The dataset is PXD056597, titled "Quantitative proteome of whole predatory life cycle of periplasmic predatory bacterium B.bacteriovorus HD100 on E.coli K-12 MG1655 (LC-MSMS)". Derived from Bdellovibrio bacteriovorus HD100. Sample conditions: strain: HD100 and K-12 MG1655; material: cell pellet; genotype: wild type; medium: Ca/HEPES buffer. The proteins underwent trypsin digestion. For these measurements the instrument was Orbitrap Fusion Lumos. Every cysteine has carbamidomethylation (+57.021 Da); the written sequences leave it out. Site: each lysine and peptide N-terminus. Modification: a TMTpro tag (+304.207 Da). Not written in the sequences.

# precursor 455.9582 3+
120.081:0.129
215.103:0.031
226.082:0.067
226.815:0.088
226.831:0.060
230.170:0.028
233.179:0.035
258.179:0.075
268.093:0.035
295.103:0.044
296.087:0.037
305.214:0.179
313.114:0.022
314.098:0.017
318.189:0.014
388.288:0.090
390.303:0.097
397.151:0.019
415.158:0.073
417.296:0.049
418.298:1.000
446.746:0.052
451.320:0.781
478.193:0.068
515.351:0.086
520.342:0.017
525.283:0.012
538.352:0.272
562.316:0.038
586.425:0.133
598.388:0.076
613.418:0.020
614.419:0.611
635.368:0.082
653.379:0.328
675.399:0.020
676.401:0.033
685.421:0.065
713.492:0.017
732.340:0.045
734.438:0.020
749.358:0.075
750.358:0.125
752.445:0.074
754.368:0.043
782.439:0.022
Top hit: LPVVDSK, 99%
Molecular formula: C50[13C]14H110N10[15N]4O17; Mass error: +0.2 ppm; Share of listed intensity explained: 71%; Protein's organism: Bdellovibrio bacteriovorus; Neutral mass: 1364.853 Da
What each peak is:
m/z 215.103: internal VD
m/z 305.214: tag ion
m/z 318.189: y3-18^2
m/z 390.303: a1
m/z 418.298: b1
m/z 451.320: y1
m/z 515.351: b2
m/z 520.342: y2-18
m/z 538.352: y2
m/z 586.425: a3
m/z 614.419: b3
m/z 635.368: y3-18
m/z 653.379: y3
m/z 713.492: b4
m/z 734.438: y4-18
m/z 752.445: y4